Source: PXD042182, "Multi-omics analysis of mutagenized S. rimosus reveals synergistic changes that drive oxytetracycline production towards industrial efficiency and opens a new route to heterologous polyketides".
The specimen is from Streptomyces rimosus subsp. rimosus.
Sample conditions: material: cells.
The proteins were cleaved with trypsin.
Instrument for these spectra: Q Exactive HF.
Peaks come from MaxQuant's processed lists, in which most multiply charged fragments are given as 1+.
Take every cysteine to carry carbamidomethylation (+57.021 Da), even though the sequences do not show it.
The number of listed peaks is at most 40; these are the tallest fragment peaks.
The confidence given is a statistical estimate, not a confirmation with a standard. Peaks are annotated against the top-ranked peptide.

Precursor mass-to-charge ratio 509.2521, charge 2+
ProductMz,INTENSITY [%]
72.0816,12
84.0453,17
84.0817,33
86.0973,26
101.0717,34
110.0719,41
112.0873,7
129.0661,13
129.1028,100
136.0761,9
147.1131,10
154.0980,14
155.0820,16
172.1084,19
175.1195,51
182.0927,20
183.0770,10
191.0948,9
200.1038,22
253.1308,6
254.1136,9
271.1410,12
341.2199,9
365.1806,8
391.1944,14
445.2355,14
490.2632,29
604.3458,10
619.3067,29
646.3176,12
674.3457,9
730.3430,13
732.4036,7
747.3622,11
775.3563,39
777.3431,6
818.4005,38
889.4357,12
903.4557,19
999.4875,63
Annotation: 175.12 -> y1; 391.19 -> y3; 490.26 -> y4; 619.31 -> y5; 747.36 -> y6; 818.40 -> y7; 889.44 -> y8; 200.10 -> b2; 271.14 -> b3; 730.34 -> y6-NH3; 365.18 -> y6-H2O 2+; 182.09 -> b2-H2O; 183.08 -> b2-NH3; 253.13 -> b3-H2O; 254.11 -> b3-NH3; 101.07 -> a1; 172.11 -> a2; 72.08 -> imm. V; 84.05 -> imm. E-H2O; 112.09 -> imm. R-NH3
Top candidate: QAAQEVTDR
Confidence in the match: 0.99
Chemical formula: C40H68N14O17
Error: +0.9 ppm
Share of listed intensity explained: 45%
Backbone bonds with an ion: 7 of 8
From protein: Major membrane protein I (mmpI2, A0ABY3YUV1)
Observed mass: 1016.490 Da
Residues whose order the peaks leave open: T7-D8